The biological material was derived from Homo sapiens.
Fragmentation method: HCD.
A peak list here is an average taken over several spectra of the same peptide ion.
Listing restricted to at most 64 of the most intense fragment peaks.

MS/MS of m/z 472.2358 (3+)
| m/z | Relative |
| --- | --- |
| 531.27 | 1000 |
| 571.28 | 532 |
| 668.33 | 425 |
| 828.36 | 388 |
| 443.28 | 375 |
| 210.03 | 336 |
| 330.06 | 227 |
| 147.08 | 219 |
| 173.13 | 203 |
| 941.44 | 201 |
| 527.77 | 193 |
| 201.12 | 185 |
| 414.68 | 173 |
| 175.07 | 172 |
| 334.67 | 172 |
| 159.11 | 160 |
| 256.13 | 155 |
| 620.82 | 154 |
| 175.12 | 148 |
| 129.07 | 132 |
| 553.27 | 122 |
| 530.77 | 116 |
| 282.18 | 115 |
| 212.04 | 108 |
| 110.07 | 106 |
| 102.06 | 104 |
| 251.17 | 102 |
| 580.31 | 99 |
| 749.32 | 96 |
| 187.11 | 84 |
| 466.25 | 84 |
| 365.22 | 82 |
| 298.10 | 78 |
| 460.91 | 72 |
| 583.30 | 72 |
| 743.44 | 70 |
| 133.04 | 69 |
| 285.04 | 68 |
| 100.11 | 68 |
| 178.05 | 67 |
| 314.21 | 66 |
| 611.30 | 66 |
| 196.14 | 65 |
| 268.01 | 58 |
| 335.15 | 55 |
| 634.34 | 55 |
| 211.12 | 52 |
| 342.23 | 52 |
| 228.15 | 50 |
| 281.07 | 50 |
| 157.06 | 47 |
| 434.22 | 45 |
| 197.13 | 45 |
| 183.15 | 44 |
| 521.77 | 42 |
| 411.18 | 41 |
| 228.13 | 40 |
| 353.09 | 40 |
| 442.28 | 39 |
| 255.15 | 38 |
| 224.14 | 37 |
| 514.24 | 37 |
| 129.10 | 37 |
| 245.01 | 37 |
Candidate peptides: {"SSVSLLC[Carbamidomethyl]HPVC[Carbamidomethyl]R": 0.99}
Protein's organism: Homo sapiens
Explained peaks: 175.12 y1; 335.15 y2; 434.22 y3; 531.27 y4; 668.33 y5; 334.67 y5++; 828.36 y6; 414.68 y6++; 941.44 y7; 527.77 y8++; 571.28 y9++; 175.07 b2; 514.24 y4-NH3; 157.06 b2-H2O; 256.13 b3-H2O; 147.08 a2; 159.11 internal SV-CO; 173.13 internal SL-CO; 187.11 internal SV; 197.13 internal PV; 201.12 internal SL; 298.10 internal C[Carbamidomethyl]H; 314.21 internal SLL; 411.18 internal LC[Carbamidomethyl]H; 110.07 Imm-H; 133.04 Imm-C(cam)